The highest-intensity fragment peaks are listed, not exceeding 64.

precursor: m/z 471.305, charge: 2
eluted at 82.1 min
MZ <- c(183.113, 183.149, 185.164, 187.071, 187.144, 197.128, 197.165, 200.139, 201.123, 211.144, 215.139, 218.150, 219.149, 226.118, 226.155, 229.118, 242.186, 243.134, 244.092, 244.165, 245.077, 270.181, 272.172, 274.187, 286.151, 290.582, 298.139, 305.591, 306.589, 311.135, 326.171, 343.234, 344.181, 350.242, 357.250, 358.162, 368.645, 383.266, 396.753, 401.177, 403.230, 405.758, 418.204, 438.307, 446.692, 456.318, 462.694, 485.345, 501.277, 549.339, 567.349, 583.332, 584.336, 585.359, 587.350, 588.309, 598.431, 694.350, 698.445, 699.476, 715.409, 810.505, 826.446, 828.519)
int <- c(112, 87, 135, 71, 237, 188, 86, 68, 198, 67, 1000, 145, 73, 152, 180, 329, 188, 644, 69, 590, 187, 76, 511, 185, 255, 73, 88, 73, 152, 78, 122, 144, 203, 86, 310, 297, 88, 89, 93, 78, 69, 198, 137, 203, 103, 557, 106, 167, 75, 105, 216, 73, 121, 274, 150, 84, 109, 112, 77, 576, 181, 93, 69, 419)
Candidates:
  IETIKLPK (99%)
Modifications: none; Intensity explained: 52%; Cleavages seen: 6 of 7; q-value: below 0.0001; Protein: ABC transporter, periplasmic substrate-binding protein (CT0670, Q8KEL8); Position in protein: 204-211
Annotated peaks:
  183.149 int. LP-28
  211.144 int. LP
  215.139 a2
  226.155 y2-18
  242.186 int. IK
  243.134 b2
  244.165 y2
  326.171 b3-18
  343.234 int. TIK
  344.181 b3
  350.242 y6^2
  357.250 y3
  405.758 y7-18^2
  456.318 int. TIKL
  485.345 y4
  567.349 b5-18
  585.359 b5
  598.431 y5
  698.445 b6
  699.476 y6
  810.505 y7-18
  828.519 y7

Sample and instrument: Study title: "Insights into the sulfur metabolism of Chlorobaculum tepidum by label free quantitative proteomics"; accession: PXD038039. Material from Chlorobaculum tepidum TLS was analysed. For digestion, trypsin was used. For these spectra the fragmentation method was HCD.